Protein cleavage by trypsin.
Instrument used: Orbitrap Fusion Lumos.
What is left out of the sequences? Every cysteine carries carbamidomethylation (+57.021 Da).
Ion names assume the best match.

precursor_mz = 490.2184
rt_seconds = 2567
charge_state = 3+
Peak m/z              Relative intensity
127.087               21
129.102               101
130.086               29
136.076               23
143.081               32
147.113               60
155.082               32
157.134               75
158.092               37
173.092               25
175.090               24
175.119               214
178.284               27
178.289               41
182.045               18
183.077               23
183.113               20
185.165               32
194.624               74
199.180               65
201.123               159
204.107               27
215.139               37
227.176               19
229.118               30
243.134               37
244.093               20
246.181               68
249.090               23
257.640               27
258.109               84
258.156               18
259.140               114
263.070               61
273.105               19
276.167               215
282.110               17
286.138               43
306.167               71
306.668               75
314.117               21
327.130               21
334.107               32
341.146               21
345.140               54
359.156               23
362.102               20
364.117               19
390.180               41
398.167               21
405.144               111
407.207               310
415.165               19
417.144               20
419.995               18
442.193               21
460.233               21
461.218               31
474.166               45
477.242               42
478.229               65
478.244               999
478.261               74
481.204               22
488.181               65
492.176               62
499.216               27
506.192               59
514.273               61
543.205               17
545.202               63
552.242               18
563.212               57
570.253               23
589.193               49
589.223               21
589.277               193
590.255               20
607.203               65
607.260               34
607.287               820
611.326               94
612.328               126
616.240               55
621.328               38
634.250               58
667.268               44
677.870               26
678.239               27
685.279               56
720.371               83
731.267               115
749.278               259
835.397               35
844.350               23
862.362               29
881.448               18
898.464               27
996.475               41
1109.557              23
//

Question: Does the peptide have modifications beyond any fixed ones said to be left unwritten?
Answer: Yes, as follows: oxidation on M4.

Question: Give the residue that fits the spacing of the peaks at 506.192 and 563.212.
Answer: The two peaks differ by 57.020; this matches glycine (G), residue mass 57.021.

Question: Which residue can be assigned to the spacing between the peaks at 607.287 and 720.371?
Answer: The gap comes to 113.084. The residue that fits is leucine or isoleucine (L/I), residue mass 113.084.

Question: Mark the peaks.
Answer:
  175.119 y1 +R
  276.167 y2 +T
  407.207 y3 +M
  204.107 y3^2+
  478.244 y4 +A
  607.287 y5 +E
  720.371 y6 +I
  835.397 y7 +D
  143.081 b2 +AA
  258.109 b3 +D
  405.144 b4 +M[+15.9949]
  506.192 b5 +T
  563.212 b6 +G
  634.250 b7 +A
  749.278 b8 +D
  862.362 b9 +I
  158.092 y1-17
  258.156 y2-18
  259.140 y2-17
  390.180 y3-17
  460.233 y4-18
  461.218 y4-17
  589.277 y5-18
  590.255 y5-17
  341.146 b4-64
  442.193 b5-64
  488.181 b5-18
  499.216 b6-64
  545.202 b6-18
  570.253 b7-64
  616.240 b7-18
  685.279 b8-64
  731.267 b8-18
  844.350 b9-18
  201.123 internal-DI-28
  215.139 internal-IE-28
  229.118 internal-DI
  243.134 internal-IE
  244.093 internal-GAD
  249.090 internal-M[+15.9949]T
  263.070 internal-DM[+15.9949]
  334.107 internal-ADM[+15.9949]
  345.140 internal-TGAD
  364.117 internal-DM[+15.9949]T

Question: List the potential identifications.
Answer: AADM[+15.9949]TGADIEAMTR
Match confidence: 99%

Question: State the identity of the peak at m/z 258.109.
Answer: The peak at m/z 258.109 is b3: the first 3 residues (AAD), charge 1+.

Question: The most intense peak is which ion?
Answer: m/z 478.244, ion y4, the last 4 residues (AMTR), charge 1+.